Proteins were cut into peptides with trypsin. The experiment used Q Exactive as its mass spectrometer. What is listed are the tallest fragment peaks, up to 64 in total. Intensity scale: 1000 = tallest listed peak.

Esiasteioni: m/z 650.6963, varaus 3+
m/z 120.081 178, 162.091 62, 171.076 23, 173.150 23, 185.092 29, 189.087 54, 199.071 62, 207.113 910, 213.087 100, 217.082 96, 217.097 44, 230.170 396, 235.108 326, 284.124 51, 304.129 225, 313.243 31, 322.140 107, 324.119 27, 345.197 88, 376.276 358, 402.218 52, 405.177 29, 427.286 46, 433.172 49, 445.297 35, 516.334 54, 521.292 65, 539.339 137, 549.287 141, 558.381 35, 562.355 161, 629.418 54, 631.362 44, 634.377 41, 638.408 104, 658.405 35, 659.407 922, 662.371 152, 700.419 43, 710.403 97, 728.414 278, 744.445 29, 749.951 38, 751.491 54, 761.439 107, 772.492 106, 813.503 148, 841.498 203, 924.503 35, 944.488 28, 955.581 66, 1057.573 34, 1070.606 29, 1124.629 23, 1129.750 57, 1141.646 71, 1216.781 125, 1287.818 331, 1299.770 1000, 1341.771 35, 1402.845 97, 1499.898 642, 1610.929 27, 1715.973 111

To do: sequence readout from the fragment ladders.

With m/z 650.6963 and charge 3+, the precursor has a neutral mass of 1949.067 Da.

y series, read from the C-terminus, beginning at water plus a proton (19.018):
y1 376.276: +357.258 = K(+229.16)
y2 562.355: +186.079 = W
y3 659.407: +97.052 = P
y4 772.492: +113.085 = L/I
y5 1129.750: +357.258 = K(+229.16)
y6 1216.781: +87.031 = S
y7 1287.818: +71.037 = A
y8 1402.845: +115.027 = D
y9 1499.898: +97.053 = P
y11 1715.973: +216.075 = a gap (could be D + T, or E + S, in either order)
Spacing between the final y ion and MH+: 234.10 = a gap (could be A + Y, or F + S, or H + P, in either order)

Reading from the N-terminal end, the b series starts at a proton (1.007):
b2 235.108: +234.101 = a gap (could be A + Y, or F + S, or H + P, in either order)
b3 322.140: +87.032 = S

Between the cleavages of b 322.140 and y 1499.898, by the precursor mass: 129.04 = E

That gives [234.101]SEPDASK[+229.1629]LPWK[+229.1629]; these steps do not settle the rest. Mass does not tell L from I, so L stands for either.

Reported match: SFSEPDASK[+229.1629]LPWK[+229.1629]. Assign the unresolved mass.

SF weighs 234.100, for the gap of 234.101.
Peptide mass: 1949.066 Da (calculated).

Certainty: 0.99
Ion assignments: F immonium 120.081; int. PD-CO 185.092; int. SE-CO 189.087; int. SE-H2O 199.071; a2 207.113; int. PD 213.087; int. SE 217.082; b2-H2O 217.097; cleaved tag 230.170; b2 235.108; int. PDA 284.124; b3-H2O 304.129; b3 322.140; y1 376.276; int. SK[+229.1629]-H2O 427.286; b4-H2O 433.172; int. SK[+229.1629] 445.297; int. ASK[+229.1629] 516.334; int. SK[+229.1629]L 558.381; y2 562.355; int. ASK[+229.1629]L 629.418; int. DASK[+229.1629] 631.362; y3 659.407; int. PDASK[+229.1629] 728.414; y4 772.492; int. PDASK[+229.1629]L 841.498; y5 1129.750; y6 1216.781; y7 1287.818; y8 1402.845; y9 1499.898; y10-H2O 1610.929; y11 1715.973